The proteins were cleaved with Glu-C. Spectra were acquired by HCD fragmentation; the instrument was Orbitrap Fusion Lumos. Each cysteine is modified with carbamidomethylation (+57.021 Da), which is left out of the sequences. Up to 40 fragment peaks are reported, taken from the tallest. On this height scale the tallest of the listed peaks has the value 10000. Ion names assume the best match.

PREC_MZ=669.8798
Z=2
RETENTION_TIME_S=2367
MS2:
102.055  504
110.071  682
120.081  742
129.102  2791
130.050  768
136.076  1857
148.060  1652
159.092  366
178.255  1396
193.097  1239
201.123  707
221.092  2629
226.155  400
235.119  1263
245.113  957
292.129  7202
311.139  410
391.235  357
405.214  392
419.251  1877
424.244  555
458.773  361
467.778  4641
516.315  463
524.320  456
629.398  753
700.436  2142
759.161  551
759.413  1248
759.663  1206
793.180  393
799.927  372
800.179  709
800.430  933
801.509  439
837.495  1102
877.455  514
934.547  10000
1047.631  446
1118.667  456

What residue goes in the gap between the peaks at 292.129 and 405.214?
Observed difference: 113.085. Matching residue: leucine or isoleucine (L/I). Residue mass: 113.084.

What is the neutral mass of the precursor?
It is 1337.745 Da, since (m/z − 1.00728) × 2 gives that value.

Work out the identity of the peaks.
110.071 H immonium | 136.076 Y immonium | 193.097 a2 | 221.092 b2 | 235.119 int PH | 292.129 b3 | 405.214 b4 | 419.251 y7^2 | 458.773 y8-H2O^2 | 467.778 y8^2 | 516.315 y4 | 524.320 y9^2 | 629.398 y5 | 700.436 y6 | 837.495 y7 | 934.547 y8 | 1047.631 y9 | 1118.667 y10

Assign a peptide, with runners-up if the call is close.
GYALPHAILRLD - 99%